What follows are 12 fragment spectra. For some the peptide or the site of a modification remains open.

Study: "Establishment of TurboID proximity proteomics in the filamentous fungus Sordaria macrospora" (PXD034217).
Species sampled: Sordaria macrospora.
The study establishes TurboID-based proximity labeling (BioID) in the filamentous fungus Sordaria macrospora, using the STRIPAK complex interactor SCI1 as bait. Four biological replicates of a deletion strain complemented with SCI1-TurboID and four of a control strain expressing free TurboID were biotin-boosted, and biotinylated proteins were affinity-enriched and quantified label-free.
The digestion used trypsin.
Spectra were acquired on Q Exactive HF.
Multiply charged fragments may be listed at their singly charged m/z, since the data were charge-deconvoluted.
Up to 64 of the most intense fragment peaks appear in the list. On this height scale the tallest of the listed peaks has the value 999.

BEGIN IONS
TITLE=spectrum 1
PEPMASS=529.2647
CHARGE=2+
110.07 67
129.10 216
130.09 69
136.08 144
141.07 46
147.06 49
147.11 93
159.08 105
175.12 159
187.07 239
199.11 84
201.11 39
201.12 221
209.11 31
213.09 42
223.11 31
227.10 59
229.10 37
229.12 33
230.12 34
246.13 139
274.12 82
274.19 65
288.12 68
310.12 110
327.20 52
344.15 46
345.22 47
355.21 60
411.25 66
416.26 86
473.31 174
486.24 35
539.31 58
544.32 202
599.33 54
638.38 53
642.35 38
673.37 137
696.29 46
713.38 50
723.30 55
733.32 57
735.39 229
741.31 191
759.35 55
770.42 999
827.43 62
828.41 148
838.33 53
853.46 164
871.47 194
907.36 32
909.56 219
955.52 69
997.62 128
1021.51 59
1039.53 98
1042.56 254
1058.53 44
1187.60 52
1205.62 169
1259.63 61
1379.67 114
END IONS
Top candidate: GETPEQAAVR, 99%
Explained intensity: 36%
Observed mass: 1056.515 Da
Assignments:
ion	m/z
y1	175.12
y2	274.19
y3	345.22
y4	416.26
y5	544.32
y6	673.37
y7	770.42
y8	871.47
b2	187.07
b3	288.12
y8-H2O	853.46
b7-NH3	696.29
a2	159.08

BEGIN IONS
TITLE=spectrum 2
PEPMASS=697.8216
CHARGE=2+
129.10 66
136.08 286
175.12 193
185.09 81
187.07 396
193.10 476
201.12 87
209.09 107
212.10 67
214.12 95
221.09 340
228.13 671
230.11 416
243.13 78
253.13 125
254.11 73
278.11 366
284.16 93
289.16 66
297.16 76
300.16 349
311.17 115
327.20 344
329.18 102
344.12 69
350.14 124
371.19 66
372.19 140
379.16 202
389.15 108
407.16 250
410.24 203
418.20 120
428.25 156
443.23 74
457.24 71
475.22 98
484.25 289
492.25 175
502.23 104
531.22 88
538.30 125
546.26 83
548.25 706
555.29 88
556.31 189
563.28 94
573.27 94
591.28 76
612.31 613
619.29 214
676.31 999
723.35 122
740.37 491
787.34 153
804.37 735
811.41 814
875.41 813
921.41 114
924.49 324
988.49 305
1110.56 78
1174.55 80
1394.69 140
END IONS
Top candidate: GYGELAQGAPM[Oxidation]ER, 99%
Explained intensity: 70%
Observed mass: 1393.629 Da
Assignments:
ion	m/z
y1	175.12
y4	548.25
y5	619.29
y6	676.31
y7	804.37
y8	875.41
y9	988.49
y11	1174.55
b2	221.09
b3	278.11
b4	407.16
b6	591.28
y4-CH4SO	484.25
y4-NH3	531.22
y5-CH4SO	555.29
y6-CH4SO	612.31
y7-CH4SO	740.37
y7-NH3	787.34
y8-CH4SO	811.41
y9-CH4SO	924.49
y11-CH4SO	1110.56
b4-H2O	389.15
b5-H2O	502.23
b6-H2O	573.27
a2	193.10
a4	379.16
a6	563.28
internal GE	187.07
internal EL	243.13
internal GEL	300.16
internal YGE	350.14
internal GELA	371.19
imm. Y	136.08

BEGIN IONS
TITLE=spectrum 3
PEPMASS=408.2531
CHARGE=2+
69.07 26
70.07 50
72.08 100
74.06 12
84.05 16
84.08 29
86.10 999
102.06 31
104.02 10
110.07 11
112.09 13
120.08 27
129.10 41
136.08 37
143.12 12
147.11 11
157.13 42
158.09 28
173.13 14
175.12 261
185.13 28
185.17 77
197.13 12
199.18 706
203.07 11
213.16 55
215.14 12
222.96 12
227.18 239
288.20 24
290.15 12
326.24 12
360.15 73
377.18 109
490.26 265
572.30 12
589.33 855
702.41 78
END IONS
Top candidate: IIVLSDR, 99%
Explained intensity: 89%
Observed mass: 814.492 Da
Assignments:
ion	m/z
y1	175.12
y2	290.15
y3	377.18
y4	490.26
y5	589.33
y6	702.41
b2	227.18
b3	326.24
y1-NH3	158.09
y3-NH3	360.15
y5-NH3	572.30
a2	199.18
internal IV-CO	185.17
internal SD	203.07
internal IV	213.16
imm. V	72.08
imm. L/I	86.10
imm. R-NH3	112.09

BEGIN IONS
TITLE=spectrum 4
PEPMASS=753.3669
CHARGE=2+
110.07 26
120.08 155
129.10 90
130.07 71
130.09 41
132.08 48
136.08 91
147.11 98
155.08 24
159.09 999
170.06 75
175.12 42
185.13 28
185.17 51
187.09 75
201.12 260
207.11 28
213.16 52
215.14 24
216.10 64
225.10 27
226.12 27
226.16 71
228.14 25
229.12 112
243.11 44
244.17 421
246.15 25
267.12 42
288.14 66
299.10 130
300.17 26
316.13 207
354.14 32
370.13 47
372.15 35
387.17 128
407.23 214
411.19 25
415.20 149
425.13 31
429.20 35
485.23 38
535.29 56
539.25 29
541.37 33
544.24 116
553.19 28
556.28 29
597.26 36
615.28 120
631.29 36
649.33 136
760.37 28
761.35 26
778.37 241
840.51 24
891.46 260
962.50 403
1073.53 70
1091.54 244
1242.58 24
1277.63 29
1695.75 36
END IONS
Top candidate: DLWEAIENGAYPK, 99%
Explained intensity: 76%
Observed mass: 1504.719 Da
Assignments:
ion	m/z
y1	147.11
y2	244.17
y3	407.23
y5	535.29
y6	649.33
y7	778.37
y8	891.46
y9	962.50
y10	1091.54
b2	229.12
b3	415.20
b4	544.24
b5	615.28
y1-H2O	129.10
y1-NH3	130.09
y2-H2O	226.16
y7-H2O	760.37
y7-NH3	761.35
y10-H2O	1073.53
b5-H2O	597.26
a2	201.12
internal AI	185.13
internal NGA	243.11
internal WE-CO	288.14
internal LW	300.17
internal WE	316.13
internal ENGA	372.15
internal WEA	387.17
imm. Y	136.08
imm. W	159.09

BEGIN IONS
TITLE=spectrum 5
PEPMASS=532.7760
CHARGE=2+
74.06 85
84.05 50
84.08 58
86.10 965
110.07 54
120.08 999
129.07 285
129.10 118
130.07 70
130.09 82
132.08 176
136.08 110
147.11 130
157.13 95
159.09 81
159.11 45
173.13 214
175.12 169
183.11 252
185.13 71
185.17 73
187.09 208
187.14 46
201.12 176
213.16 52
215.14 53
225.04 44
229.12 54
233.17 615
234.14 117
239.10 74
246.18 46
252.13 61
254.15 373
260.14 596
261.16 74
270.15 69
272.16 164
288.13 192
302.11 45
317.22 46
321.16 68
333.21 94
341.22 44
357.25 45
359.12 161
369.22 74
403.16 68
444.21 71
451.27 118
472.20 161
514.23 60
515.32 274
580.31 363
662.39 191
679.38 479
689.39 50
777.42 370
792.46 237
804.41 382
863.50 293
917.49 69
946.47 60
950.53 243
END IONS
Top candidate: TWDFPTAVK, 99%
Explained intensity: 38%
Observed mass: 1063.537 Da
Assignments:
ion	m/z
y1	147.11
y2	246.18
y3	317.22
y5	515.32
y6	662.39
y7	777.42
b2	288.13
b3	403.16
y1-H2O	129.10
y1-NH3	130.09
y4-NH3^2	201.12
y8-NH3	946.47
a1	74.06
a2	260.14
internal PTA-H2O	252.13
internal TAV-H2O	254.15
internal PTA	270.15
internal TAV	272.16
internal PTAV	369.22
imm. K-NH3	84.08
imm. F	120.08
imm. W	159.09

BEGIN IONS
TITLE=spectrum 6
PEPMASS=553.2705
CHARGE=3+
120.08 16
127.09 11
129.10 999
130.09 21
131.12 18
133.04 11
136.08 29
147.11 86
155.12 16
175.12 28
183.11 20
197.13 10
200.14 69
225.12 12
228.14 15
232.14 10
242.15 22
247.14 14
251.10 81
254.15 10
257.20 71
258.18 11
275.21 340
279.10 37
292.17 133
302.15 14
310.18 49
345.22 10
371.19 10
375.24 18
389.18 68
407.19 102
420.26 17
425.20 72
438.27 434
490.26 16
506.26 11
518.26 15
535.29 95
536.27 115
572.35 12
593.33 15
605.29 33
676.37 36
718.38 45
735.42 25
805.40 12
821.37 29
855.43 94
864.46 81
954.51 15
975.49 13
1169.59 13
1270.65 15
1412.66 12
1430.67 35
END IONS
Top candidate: NLC[Carbamidomethyl]TNTVHIDDVTR, 90%
Explained intensity: 12%
Observed mass: 1656.790 Da
Assignments:
ion	m/z
y1	175.12
y3	375.24
y4	490.26
y5	605.29
y6	718.38
y7	855.43
y8	954.51
y10	1169.59
y11	1270.65
y12	1430.67
b2	228.14
y12-H2O	1412.66
b9-H2O^2	518.26
a2	200.14
imm. C(cam)	133.04

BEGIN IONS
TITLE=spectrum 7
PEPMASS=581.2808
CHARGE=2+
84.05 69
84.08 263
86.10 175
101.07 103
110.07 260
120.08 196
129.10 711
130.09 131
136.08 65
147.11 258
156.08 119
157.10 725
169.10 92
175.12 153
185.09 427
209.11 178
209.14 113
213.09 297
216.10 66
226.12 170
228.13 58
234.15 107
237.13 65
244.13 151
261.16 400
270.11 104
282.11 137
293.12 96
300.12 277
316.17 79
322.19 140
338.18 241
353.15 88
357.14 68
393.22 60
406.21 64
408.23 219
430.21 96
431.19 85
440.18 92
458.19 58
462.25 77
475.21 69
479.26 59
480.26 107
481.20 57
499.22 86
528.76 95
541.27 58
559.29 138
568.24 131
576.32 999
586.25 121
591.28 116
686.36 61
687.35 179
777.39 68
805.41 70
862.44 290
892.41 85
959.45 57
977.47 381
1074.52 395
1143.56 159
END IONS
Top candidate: SPDGTQPAFNK, 99%
Explained intensity: 72%
Observed mass: 1160.547 Da
Assignments:
ion	m/z
y1	147.11
y2	261.16
y3	408.23
y4	479.26
y5	576.32
y8	862.44
y9	977.47
y10	1074.52
b2	185.09
b3	300.12
b4	357.14
b5	458.19
b6	586.25
y1-H2O	129.10
y1-NH3	130.09
y2-NH3	244.13
y5-NH3	559.29
y6-NH3	687.35
y9-H2O	959.45
y10-H2O^2	528.76
b3-H2O	282.11
b5-H2O	440.18
b6-H2O	568.24
a2	157.10
internal PA	169.10
internal PD	213.09
internal QP	226.12
internal PDG	270.11
internal PAF	316.17
internal PAFN	430.21
imm. Q-NH3	84.05
imm. K-NH3	84.08
imm. Q	101.07
imm. F	120.08

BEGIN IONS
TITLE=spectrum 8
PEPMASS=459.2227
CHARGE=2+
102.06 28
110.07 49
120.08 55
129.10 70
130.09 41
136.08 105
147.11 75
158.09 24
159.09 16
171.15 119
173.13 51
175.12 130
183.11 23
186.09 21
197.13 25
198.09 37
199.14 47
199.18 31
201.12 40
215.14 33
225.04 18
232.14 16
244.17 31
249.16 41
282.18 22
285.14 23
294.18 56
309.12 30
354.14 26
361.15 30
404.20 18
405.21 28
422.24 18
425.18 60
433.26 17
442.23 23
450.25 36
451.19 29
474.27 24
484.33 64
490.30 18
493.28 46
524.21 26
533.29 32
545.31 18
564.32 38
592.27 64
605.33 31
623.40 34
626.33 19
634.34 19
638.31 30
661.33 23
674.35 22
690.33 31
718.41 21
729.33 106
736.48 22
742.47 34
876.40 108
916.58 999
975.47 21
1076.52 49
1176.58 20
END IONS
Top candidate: [Gln->pyro-Glu]-QGANAAQFK, 90%
Explained intensity: 15%
Observed mass: 916.431 Da
Assignments:
ion	m/z
y1	147.11
y2	294.18
y3	422.24
y4	493.28
y5	564.32
b4	354.14
b5	425.18
y1-H2O	129.10
y1-NH3	130.09
y3-NH3	405.21
y6-NH3	661.33
imm. F	120.08

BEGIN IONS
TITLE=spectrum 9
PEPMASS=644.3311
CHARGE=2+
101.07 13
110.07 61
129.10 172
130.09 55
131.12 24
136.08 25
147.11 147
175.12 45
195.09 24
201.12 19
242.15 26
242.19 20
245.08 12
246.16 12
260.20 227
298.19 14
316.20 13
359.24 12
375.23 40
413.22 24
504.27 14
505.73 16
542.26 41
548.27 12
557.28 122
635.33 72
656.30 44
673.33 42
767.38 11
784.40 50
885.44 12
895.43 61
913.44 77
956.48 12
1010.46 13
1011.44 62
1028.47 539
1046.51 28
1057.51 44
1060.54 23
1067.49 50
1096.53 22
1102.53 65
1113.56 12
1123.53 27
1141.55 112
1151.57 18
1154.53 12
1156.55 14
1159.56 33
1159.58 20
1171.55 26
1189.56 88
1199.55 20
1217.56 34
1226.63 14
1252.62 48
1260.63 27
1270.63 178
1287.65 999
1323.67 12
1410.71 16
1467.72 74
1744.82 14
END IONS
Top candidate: LQNSQEELQAK, 60%; alternatively none of these, 40%
Observed mass: 1286.648 Da
Assignments:
ion	m/z
y1	147.11
y9	1046.51
b2	242.15
b10	1141.55
y1-H2O	129.10
y1-NH3	130.09
y2-NH3	201.12
y10-H2O	1156.55
b10-H2O	1123.53
a10	1113.56
prec-H2O^2	635.33
prec	1287.65
imm. Q	101.07

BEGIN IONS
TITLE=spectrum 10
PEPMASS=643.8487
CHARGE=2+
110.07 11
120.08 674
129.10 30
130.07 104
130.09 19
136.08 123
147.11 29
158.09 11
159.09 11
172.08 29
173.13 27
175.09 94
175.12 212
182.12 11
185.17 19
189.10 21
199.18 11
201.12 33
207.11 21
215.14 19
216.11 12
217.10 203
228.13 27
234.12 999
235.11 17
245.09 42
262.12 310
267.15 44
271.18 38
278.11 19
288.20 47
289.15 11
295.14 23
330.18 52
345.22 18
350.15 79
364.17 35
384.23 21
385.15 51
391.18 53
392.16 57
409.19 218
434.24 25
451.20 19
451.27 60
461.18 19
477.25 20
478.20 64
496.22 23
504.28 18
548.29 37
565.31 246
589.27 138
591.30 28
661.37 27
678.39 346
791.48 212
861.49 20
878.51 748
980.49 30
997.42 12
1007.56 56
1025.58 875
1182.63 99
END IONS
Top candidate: NFFSLINYLR, 99%
Explained intensity: 80%
Observed mass: 1285.683 Da
Assignments:
ion	m/z
y1	175.12
y2	288.20
y3	451.27
y4	565.31
y5	678.39
y6	791.48
y7	878.51
y8	1025.58
b2	262.12
b3	409.19
b4	496.22
y1-NH3	158.09
y2-NH3	271.18
y3-NH3	434.24
y4-NH3	548.29
y5-NH3	661.37
y7-NH3	861.49
y8-H2O^2	504.28
b2-NH3	245.09
b3-H2O	391.18
b3-NH3	392.16
b5-H2O	591.30
a2	234.12
internal SL-CO	173.13
internal SL	201.12
internal IN	228.13
internal FF-CO	267.15
internal NY	278.11
internal FF	295.14
imm. F	120.08
imm. Y	136.08

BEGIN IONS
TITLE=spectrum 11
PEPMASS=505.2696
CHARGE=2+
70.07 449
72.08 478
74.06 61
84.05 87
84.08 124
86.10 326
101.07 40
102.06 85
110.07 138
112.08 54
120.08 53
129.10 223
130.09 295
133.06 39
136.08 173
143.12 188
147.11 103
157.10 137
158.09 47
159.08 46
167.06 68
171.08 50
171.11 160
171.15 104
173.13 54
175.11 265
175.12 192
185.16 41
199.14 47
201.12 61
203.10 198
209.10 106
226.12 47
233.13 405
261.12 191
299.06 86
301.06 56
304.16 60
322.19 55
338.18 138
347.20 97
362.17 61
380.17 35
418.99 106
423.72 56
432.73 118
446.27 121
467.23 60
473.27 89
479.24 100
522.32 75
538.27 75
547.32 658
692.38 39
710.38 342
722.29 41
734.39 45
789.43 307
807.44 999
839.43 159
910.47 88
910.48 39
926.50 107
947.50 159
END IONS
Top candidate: TTPYTVATR, 99%
Explained intensity: 58%
Observed mass: 1008.525 Da
Assignments:
ion	m/z
y1	175.12
y3	347.20
y4	446.27
y5	547.32
y6	710.38
y7	807.44
b2	203.10
y1-NH3	158.09
y6-H2O	692.38
y7-H2O	789.43
a1	74.06
a2	175.11
internal VA-CO	143.12
internal VA	171.11
internal TV-CO	173.13
internal TV	201.12
internal PY-CO	233.13
internal PY	261.12
internal TPY	362.17
imm. P	70.07
imm. V	72.08
imm. Y	136.08

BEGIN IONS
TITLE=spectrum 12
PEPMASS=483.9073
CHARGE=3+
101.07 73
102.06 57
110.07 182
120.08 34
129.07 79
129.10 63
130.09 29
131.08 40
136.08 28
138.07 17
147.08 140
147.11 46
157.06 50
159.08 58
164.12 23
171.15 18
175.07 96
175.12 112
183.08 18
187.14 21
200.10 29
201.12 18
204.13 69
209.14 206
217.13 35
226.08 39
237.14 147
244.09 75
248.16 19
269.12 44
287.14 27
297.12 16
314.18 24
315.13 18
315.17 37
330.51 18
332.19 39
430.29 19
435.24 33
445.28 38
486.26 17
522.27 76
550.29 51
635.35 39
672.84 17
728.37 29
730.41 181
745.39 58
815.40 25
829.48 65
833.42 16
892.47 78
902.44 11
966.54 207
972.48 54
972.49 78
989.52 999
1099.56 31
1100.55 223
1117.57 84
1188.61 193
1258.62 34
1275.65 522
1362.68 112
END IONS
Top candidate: SSSAQPFGEEVRR, 99%
Explained intensity: 64%
Observed mass: 1448.700 Da
Assignments:
ion	m/z
y1	175.12
y3	430.29
y6	745.39
y7	892.47
y8	989.52
y9	1117.57
y10	1188.61
y11	1275.65
y12	1362.68
b2	175.07
y6-NH3	728.37
y8-NH3	972.49
y8-H2O^2	486.26
y9-H2O	1099.56
y9-NH3	1100.55
y9-H2O^2	550.29
y11-NH3	1258.62
y12-H2O^2	672.84
b2-H2O	157.06
b3-H2O	244.09
b4-H2O	315.13
a2	147.08
internal SA-CO	131.08
internal SA	159.08
internal AQ	200.10
internal SAQ-H2O	269.12
internal SAQ	287.14
imm. Q	101.07
imm. E	102.06
imm. F	120.08